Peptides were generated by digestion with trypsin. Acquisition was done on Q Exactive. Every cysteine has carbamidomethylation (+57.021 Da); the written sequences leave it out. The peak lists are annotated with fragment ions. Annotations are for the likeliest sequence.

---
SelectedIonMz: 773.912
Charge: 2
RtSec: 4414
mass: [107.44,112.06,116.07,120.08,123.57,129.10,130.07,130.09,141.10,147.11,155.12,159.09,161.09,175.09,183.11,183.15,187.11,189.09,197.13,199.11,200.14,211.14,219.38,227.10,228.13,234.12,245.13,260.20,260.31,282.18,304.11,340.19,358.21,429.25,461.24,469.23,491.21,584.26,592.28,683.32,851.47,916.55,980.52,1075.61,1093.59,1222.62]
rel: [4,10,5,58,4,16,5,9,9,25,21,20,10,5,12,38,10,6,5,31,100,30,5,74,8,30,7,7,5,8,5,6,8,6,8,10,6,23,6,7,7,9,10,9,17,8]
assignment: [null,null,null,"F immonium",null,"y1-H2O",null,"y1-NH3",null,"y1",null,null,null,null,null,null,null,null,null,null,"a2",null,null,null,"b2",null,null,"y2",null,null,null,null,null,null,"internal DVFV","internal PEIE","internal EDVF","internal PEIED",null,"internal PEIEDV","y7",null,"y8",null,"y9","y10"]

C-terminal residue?
That is lysine (K).

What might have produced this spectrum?
NIPEIEDVFVMLK
Reliability: confident

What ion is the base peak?
m/z 200.14: a2, the first 2 residues (NI), charge 1+, minus CO.